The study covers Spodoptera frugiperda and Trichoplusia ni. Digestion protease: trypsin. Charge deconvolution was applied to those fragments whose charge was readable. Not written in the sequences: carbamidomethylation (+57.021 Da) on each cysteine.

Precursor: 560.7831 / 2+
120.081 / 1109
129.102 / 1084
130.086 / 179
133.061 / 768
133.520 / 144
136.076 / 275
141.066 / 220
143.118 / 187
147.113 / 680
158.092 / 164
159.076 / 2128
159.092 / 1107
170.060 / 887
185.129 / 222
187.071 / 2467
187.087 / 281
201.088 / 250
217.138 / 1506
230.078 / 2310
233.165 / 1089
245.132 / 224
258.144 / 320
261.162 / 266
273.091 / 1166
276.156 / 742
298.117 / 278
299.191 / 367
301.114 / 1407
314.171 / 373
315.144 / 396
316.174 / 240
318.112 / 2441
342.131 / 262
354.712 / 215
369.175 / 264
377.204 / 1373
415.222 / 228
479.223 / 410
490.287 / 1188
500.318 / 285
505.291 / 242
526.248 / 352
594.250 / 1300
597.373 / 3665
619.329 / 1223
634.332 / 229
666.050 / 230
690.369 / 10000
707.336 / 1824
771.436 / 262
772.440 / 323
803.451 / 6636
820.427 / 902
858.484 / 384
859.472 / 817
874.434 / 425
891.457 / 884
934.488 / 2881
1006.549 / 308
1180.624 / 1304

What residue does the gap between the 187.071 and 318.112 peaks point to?
A gap of 131.041 fits methionine (M), residue mass 131.040.

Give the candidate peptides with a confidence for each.
1) DAMIAELTEK (prob. 99%)

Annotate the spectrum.
129.10 y1-18
130.09 y1-17
147.11 y1
159.08 a2
185.13 internal IA
187.07 b2
201.09 internal AE
217.14 internal MI-28
245.13 internal MI
258.14 y2-18
276.16 y2
314.17 internal IAE
318.11 b3
377.20 y3
415.22 internal AELT
490.29 y4
619.33 y5
690.37 y6
803.45 y7
934.49 y8

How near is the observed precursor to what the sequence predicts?
Expected m/z 560.7814; deviation +3.1 ppm.

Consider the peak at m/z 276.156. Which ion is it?
The identity of the m/z 276.156 peak is y2: the last 2 residues (EK), charge 1+.